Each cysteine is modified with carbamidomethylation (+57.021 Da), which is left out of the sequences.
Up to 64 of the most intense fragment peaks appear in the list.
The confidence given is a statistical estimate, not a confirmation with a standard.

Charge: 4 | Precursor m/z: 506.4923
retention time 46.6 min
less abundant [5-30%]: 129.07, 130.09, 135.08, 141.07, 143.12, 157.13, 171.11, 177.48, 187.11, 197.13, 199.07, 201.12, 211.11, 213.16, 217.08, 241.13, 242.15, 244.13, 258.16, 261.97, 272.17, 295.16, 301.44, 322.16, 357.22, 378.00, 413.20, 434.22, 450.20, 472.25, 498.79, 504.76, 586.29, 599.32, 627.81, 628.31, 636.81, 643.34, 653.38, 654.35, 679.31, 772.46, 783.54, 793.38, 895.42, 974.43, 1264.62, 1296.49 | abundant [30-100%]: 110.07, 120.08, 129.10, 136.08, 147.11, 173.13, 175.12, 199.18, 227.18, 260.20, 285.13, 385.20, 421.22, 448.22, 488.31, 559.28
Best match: GAFHPFTHIYTQSDVM[Oxidation]R
How sure: 99%
Other candidates: none
Precursor error: -0.8 ppm | Intensity explained: 43% | Backbone bonds with an ion: 9 of 16 | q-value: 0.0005 | Source protein: Beta-hexosaminidase (hexa, A0A8M9PGT9) | Protein's organism: Danio rerio | Neutral mass: 2021.940 Da | Residues whose order the peaks leave open: G1-A2, F3-H4, P5-H8, Q12-D14
Interpreted peaks: 175.12 = y1, 322.16 = y2, 421.22 = y3, 211.11 = y3++, 129.07 = b2, 413.20 = b4, 895.42 = b8, 448.22 = b8++, 504.76 = b9++, 586.29 = b10++, 636.81 = b11++, 258.16 = y2-CH4SO, 357.22 = y3-CH4SO, 472.25 = y4-CH4SO, 559.28 = y5-CH4SO, 627.81 = b11-H2O++, 385.20 = a4, 110.07 = imm H, 120.08 = imm F, 136.08 = imm Y, 628.31 = b11-H2O++ isotope

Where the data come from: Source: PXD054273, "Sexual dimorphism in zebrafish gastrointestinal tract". Origin (species): Danio rerio. The sample: material: gastrointestinal tract. The peptides result from digestion with trypsin. Mass spectrometer Q Exactive HF, fragmentation HCD.